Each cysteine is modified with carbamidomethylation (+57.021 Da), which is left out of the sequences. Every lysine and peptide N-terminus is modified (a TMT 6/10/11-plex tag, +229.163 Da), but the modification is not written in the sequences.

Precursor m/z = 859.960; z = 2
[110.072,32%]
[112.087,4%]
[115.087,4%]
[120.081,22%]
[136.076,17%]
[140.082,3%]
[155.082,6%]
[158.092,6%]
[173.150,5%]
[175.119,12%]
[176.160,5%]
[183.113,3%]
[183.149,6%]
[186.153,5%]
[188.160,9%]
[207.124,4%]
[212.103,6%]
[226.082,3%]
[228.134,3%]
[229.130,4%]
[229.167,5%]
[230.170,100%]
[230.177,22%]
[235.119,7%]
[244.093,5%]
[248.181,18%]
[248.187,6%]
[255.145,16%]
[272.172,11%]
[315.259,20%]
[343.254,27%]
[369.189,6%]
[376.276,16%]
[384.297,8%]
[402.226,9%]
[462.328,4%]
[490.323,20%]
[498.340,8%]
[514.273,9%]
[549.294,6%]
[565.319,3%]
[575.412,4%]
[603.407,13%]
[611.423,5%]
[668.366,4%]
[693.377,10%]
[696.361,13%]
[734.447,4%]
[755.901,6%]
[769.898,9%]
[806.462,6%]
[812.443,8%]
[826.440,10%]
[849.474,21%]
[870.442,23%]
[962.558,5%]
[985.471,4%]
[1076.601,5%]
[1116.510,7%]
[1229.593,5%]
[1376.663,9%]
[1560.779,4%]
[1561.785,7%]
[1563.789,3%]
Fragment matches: {"cleaved tag": 230.17, "b(1)": 343.25, "y(7)": 870.44, "imm(F)": 120.08, "b(5)": 849.47, "b(2)": 490.32, "a(1)": 315.26, "y(2)-NH3": 255.15, "b(3)": 603.41, "y(1)": 175.12, "y(2)": 272.17, "y(11)": 1376.66, "y(4)": 514.27, "y(9)": 1116.51, "y(3)-NH3": 369.19, "y(1)-NH3": 158.09, "b(7)": 1076.60, "b(6)": 962.56, "y(10)": 1229.59, "y(8)": 985.47, "b(4)": 734.45, "a(2)": 462.33, "imm(R-NH3)": 112.09, "a(3)": 575.41}
Best match: IFLMDLNEQNPR 0.99
Modified residues: only the fixed ones
Formula: C73[13C]4H124N19[15N]O22S
Share of listed intensity explained: 53%
Bond coverage: 10 of 11
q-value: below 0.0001
From protein: Serum paraoxonase/lactonase 3 (PON3, Q15166)
Protein's organism: Homo sapiens

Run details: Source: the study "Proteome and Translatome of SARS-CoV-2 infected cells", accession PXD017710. The origin of the sample is Homo sapiens. Methanol/chloroform precipitation, urea lysis, LysC/trypsin digestion, C18 SepPak desalting, TMT labelling, pooling, high-pH reversed-phase fractionation (8 fractions); Q Exactive HF. The sample: run type: fraction series; material: cells; fraction: 6. Protein digestion was performed with trypsin. Fragmentation: HCD; instrument: Q Exactive HF.